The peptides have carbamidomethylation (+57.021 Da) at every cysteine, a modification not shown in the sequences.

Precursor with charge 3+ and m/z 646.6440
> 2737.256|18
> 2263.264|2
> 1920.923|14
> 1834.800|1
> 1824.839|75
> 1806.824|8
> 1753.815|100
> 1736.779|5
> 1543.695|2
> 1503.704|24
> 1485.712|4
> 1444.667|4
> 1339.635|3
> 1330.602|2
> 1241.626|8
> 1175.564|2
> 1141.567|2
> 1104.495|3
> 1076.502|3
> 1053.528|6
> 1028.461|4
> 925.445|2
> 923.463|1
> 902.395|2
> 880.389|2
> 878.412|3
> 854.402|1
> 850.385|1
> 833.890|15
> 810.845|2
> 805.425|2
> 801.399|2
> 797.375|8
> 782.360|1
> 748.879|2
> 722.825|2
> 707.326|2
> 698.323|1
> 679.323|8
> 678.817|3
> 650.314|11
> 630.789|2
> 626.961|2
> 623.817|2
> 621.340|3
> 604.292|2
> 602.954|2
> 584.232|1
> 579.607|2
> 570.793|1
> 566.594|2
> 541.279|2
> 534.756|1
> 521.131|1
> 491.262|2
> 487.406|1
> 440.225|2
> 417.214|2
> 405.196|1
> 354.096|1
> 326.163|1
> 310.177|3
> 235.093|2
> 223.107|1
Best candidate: LASYFDTSKQFPNEYK - about even / IASYFDTSKQFPNEYK - about even
Observed mass: 1936.910 Da
Identified fragments (first sequence):
y2 310.177
b4-H2O 417.214
internal SKQF 491.262
y9++ 570.793
y5 650.314
y11++ 678.817
y6 797.375
y13++ 833.890
y7 925.445
y8 1053.528
b10 1141.567
y10 1241.626
y11-NH3 1339.635
y12-H2O 1485.712
y12 1503.704
y14-NH3 1736.779
y14 1753.815
y15-H2O 1806.824
y15 1824.839

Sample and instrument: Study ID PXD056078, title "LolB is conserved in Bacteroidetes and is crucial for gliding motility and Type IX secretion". Organism: Flavobacterium johnsoniae. The digesting enzyme was trypsin. Spectrometer: timsTOF Pro.